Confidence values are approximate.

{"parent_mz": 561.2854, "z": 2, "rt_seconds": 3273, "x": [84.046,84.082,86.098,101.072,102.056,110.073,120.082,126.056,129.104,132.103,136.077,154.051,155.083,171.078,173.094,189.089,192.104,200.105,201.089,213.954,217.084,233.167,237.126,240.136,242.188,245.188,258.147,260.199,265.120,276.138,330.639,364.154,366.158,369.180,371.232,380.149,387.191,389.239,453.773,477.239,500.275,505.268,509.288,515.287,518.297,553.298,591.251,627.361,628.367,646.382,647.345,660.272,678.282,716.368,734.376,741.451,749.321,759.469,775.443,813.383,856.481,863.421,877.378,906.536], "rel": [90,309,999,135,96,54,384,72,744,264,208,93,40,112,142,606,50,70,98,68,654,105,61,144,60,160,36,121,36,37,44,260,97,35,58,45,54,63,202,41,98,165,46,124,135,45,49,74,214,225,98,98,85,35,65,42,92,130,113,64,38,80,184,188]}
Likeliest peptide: KM[Oxidation]DEASAQLL - 99%
Mods: oxidation on M2 | Calculated monoisotopic mass: 1120.5434 Da | Intensity explained: 30% | Bond coverage: 6 of 9 | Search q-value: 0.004 | Species: Homo sapiens | Precursor neutral mass: 1120.556 Da | Residues whose order the peaks leave open: K1-M2, D3-A5
Peak identities:
immonium E-H2O: 84.046
immonium K-NH3: 84.082
immonium L/I: 86.098
immonium Q: 101.072
immonium E: 102.056
y1: 132.103
y2: 245.188
b2: 276.138
b6-H2O++: 330.639
b7-H2O++: 366.158
b5: 591.251
b6-H2O: 660.272
b6: 678.282
b7: 749.321
b8-CH4SO: 813.383
b8: 877.378

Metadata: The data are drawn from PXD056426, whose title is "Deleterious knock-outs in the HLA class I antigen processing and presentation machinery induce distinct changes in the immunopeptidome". Material from Homo sapiens was analysed. Conditions of this sample: strain: HAP1; material: cultured cells; extract: HLA class I immunopeptides (W6/32 immunoprecipitation). The peptides were measured without protease digestion. Which instrument and fragmentation? Q Exactive HF and HCD.